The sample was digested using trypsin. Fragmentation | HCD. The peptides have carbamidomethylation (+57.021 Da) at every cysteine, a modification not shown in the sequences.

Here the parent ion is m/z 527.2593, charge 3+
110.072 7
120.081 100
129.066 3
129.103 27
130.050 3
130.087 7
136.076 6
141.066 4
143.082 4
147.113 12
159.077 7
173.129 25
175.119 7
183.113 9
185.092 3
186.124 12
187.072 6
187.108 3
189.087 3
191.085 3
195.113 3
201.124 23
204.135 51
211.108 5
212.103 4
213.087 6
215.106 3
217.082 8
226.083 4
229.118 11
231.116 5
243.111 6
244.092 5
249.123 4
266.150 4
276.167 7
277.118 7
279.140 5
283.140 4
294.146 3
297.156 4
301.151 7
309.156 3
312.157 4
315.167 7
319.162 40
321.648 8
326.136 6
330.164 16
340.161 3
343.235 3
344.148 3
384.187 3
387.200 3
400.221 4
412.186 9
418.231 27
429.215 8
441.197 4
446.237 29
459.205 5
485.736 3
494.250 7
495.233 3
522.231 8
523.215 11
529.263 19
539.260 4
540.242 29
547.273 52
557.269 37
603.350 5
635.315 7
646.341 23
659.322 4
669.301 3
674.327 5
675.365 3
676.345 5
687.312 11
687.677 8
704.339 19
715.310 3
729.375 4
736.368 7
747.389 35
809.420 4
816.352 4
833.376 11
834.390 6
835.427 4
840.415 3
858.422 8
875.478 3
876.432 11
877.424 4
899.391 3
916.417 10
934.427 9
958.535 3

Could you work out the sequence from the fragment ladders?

With m/z 527.2593 and charge 3+, the precursor has a neutral mass of 1578.756 Da.

y series, read from the C-terminus, starting from water plus a proton (19.018):
y1 147.113: +128.095 = K
y2 204.135: +57.022 = G
y3 319.162: +115.027 = D
y4 418.231: +99.069 = V
y5 547.273: +129.042 = E
y6 646.341: +99.068 = V
y7 747.389: +101.048 = T
y8 876.432: +129.043 = E
Mass difference, last y ion to MH+: 703.33 = a stretch of undetermined residues

b series, N-terminal end first, starting from the mass of a proton (1.007):
b2 186.124: +185.117 = maybe G + K; order not shown
b3 315.167: +129.043 = E
b5 557.269: +242.102 = maybe N + Q; order not shown
b6 704.339: +147.070 = F
b7 833.376: +129.037 = E
b8 934.427: +101.051 = T

Result: <gap 185.117>E<gap 242.102>FETVEVDGK, incomplete where a mass is shown.

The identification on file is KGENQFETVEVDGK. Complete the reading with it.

185.117 = KG (calculated 185.116)
242.102 = NQ (calculated 242.102)
The whole peptide comes to 1578.753 Da, against 1578.756 measured.

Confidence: almost certain, 99%
Ion assignments: y1 at 147.11 | y2 at 204.14 | y3 at 319.16 | y4 at 418.23 | y5 at 547.27 | y6 at 646.34 | y7 at 747.39 | y8 at 876.43 | b2 at 186.12 | b3 at 315.17 | b4 2+ at 215.11 | b5 at 557.27 | b5 2+ at 279.14 | b6 at 704.34 | b7 at 833.38 | b8 at 934.43 | y1-H2O at 129.10 | y1-NH3 at 130.09 | y2-NH3 at 187.11 | y3-H2O at 301.15 | y4-H2O at 400.22 | y5-H2O at 529.26 | y7-H2O at 729.38 | y8-H2O at 858.42 | b3-H2O at 297.16 | b4-NH3 at 412.19 | b5-H2O at 539.26 | b5-NH3 at 540.24 | b6-NH3 at 687.31 | b7-NH3 at 816.35 | b8-H2O at 916.42 | b8-NH3 2+ at 459.21 | a6 at 676.35 | int. GE-CO at 159.08 | int. TV-CO at 173.13 | int. TV-H2O at 183.11 | int. GE at 187.07 | int. TV at 201.12 | int. VE-H2O at 211.11 | int. EN-H2O at 226.08 | int. VE at 229.12 | int. NQ at 243.11 | int. EN at 244.09 | int. FE-CO at 249.12 | int. FE at 277.12 | int. ETV-H2O at 312.16 | int. EVD-H2O at 326.14 | int. ETV at 330.16 | int. EVD at 344.15 | imm F at 120.08